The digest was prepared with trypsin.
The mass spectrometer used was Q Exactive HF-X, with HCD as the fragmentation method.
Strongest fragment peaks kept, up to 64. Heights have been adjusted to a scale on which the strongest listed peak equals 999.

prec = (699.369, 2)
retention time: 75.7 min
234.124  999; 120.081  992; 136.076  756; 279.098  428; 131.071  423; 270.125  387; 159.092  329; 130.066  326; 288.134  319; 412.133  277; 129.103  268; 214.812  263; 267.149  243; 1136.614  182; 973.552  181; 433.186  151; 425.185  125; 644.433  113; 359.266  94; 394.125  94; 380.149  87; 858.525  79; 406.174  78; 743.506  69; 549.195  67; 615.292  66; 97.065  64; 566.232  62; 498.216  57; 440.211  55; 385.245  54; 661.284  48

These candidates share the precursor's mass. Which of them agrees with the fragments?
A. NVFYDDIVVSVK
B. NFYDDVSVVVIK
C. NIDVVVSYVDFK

Option B. Ion types: b and y; matched: 1 for A, 7 for B and 0 for C.

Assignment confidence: confident
What each peak is:
120.081  Imm-F
129.103  y1-H2O
136.076  Imm-Y
234.124  a2
279.098  int. YD
359.266  y3
385.245  int. VSVV
394.125  int. YDD
425.185  b3
644.433  y6
743.506  y7
858.525  y8
973.552  y9
1136.614  y10